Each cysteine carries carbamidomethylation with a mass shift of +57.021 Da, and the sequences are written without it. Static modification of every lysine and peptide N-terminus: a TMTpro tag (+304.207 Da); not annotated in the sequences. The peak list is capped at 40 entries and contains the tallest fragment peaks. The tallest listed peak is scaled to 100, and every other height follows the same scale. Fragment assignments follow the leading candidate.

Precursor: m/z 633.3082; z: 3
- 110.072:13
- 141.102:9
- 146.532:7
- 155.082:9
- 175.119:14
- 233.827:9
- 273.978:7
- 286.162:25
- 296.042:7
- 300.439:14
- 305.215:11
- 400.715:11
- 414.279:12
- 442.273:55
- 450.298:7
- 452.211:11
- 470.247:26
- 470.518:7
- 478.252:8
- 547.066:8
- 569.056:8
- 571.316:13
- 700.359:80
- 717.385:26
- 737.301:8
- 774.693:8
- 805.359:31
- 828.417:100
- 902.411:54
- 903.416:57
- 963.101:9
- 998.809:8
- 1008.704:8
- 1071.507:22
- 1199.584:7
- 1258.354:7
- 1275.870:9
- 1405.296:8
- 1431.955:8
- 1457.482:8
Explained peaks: {"175.119": "y1 +R", "470.247": "y4 +THG", "805.359": "y7 +GYD", "902.411": "y8 +P", "442.273": "b1 +H", "571.316": "b2 +E", "286.162": "b2++", "700.359": "b3 +E", "828.417": "b4 +Q", "414.279": "a1", "155.082": "int PG", "110.072": "imm H", "305.215": "whole tag", "903.416": "y8 isotope"}
Putative peptide: HEEQPAPGYDTHGR 99%
Modified residues: only the fixed ones
Elemental formula: C75[13C]7H121N23[15N]2O27
Precursor error: -0.6 ppm
Intensity explained: 67%
Protein match: Tight junction protein 1 (TJP1, Q07157)
Species: Homo sapiens
Residues the ladder does not order: P5-A6, G8-D10, T11-G13

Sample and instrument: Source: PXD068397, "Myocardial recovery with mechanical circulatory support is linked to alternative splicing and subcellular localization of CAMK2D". The analysed material came from Homo sapiens. Enzymatic digestion was performed using trypsin. Data acquired on Q Exactive HF-X. Fragment m/z values are singly charged equivalents where a charge could be assigned, and as recorded otherwise.